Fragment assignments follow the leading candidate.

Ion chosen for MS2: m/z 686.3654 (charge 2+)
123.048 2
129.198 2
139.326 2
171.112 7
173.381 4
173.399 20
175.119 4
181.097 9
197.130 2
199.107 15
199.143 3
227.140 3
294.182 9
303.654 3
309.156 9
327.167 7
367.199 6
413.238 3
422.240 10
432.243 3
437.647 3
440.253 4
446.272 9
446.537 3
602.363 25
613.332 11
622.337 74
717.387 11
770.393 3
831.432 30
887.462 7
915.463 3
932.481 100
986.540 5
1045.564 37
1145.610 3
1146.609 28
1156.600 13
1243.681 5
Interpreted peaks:
171.112	int PT-CO
175.119	y1
181.097	int PT-H2O
199.107	int PT
309.156	b4-H2O
327.167	b4
413.238	int PTIT
422.240	b5-H2O
440.253	b5
446.272	y4
602.363	y6
613.332	y12-H2O^2
622.337	y12^2
717.387	y7
831.432	y8
915.463	y9-NH3
932.481	y9
1045.564	y10
1146.609	y11
Sequence: GAPTITNDGVSIAR
Est. probability: 0.99
Modified residues: none; Calculated mass: 1370.7154 Da; Precursor mass error: +0.6 ppm; Explained intensity: 80%; Backbone bonds with an ion: 9 of 13; Taxon: Ferrimicrobium acidiphilum; Neutral mass: 1370.716 Da; Specificity: one end was not made by the enzyme

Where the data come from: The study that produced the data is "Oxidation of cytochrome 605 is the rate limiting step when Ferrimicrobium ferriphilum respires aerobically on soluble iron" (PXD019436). Organism: Ferrimicrobium acidiphilum DSM 19497. Conditions of this sample: run type: fraction series; strain: DSM 19497; material: cells; fraction: basic reverse phase fraction 07. Protease: trypsin. How were the spectra acquired? On Orbitrap Fusion, using HCD.